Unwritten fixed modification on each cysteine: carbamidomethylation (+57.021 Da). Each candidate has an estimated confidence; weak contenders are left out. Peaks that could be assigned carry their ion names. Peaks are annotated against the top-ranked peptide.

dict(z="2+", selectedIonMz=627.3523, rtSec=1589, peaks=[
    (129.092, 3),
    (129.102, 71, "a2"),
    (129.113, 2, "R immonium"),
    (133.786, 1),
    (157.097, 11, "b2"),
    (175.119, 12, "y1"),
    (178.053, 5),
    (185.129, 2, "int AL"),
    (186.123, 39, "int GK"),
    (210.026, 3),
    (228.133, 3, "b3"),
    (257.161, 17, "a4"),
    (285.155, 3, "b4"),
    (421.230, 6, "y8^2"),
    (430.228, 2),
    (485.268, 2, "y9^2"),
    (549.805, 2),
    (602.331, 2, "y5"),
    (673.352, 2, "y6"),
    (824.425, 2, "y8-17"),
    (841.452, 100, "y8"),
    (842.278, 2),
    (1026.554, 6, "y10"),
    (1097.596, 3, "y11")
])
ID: GVAGKPAAQALDR (99%)
PTMs: none
Elemental formula: C53H92N18O17
Error: +1.0 ppm
Intensity explained: 94%
Source protein: Serine hydroxymethyltransferase (glyA, A0A9R0P762)
Protein positions: 327-339
Species: Amycolatopsis mediterranei

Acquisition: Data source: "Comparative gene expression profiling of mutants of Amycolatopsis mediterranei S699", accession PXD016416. Sample: Amycolatopsis mediterranei S699. Recorded for this sample: material: cells. Digestion enzyme: trypsin. The experiment used Q Exactive as its mass spectrometer.